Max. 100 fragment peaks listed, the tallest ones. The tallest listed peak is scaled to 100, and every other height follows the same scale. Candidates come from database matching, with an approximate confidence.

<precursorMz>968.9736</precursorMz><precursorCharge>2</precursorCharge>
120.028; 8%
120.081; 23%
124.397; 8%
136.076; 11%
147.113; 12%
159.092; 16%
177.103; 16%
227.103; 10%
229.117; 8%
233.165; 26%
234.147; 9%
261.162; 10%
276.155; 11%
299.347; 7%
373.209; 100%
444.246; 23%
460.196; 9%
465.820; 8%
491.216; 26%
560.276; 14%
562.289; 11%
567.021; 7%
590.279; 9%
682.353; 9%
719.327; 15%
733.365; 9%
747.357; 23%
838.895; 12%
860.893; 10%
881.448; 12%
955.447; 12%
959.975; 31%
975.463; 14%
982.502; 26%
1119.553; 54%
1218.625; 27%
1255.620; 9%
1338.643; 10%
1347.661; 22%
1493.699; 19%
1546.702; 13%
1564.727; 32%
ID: FIDDVEVHTAQTHAPEK (99%)
Theoretical neutral mass: 1935.9327 Da
Explained intensity: 81%
Backbone bonds with an ion: 12 of 16
Fragment ions: imm(F) (120.081), y(1) (147.113), int PE (227.103), int ID (229.117), a(2) (233.165), b(2) (261.162), y(2) (276.155), y(3) (373.209), y(4) (444.246), b(4) (491.216), y(10)(2+) (560.276), a(5) (562.289), b(5) (590.279), y(6) (682.353), b(6) (719.327), b(13)(2+) (747.357), y(15)(2+) (838.895), y(8) (881.448), b(8) (955.447), precursor-H2O(2+) (959.975), y(9) (982.502), y(10) (1119.553), y(11) (1218.625), b(12)-H2O (1338.643), y(12) (1347.661), b(13) (1493.699), b(14)-H2O (1546.702), b(14) (1564.727)

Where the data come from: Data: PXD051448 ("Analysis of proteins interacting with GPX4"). The biological material was derived from Homo sapiens. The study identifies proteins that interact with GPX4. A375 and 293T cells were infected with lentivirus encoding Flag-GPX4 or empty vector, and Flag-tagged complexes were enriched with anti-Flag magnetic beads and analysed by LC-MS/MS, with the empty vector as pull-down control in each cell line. The sample: strain: A375; material: cell lysate; genotype: overexpression of Flag-GPX4; extract: anti-Flag immunoprecipitation. The digestion used trypsin. The instrument in this experiment was LTQ Orbitrap; ions were fragmented by HCD.